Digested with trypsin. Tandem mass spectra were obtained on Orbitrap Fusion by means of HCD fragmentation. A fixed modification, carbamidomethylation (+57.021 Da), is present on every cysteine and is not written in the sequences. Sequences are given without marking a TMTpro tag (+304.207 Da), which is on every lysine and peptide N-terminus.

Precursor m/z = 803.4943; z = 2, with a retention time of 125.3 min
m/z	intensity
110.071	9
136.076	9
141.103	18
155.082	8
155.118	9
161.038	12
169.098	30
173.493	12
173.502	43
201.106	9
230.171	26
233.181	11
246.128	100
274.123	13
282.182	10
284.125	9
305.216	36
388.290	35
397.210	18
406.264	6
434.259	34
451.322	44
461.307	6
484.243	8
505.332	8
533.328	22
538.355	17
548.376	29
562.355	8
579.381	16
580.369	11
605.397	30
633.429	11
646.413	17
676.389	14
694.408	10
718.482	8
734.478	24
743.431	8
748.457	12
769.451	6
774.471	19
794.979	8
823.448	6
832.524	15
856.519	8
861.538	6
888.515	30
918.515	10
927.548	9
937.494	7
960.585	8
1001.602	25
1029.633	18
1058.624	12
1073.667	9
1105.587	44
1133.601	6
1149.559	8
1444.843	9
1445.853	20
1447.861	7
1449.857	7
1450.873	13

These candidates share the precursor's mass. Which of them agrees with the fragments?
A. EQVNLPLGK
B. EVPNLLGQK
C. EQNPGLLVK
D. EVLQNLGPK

Best fit: D

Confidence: 99%
Identified fragments:
305.216  whole tag
406.264  a1+
434.259  b1+
451.322  y1+
505.332  a2+
533.328  b2+
548.376  y2+
605.397  y3+
646.413  b3+
718.482  y4+
774.471  b4+
794.979  precursor-NH3++
832.524  y5+
888.515  b5+
960.585  y6+
1001.602  b6+
1058.624  b7+
1073.667  y7+
Apparently also in the isolation window: ELEIESQPGEEQPVSK (3+), giving y2+ 538.355, b3+ 676.389, y4+ 734.478, b5+ 918.515, b7+ 1133.601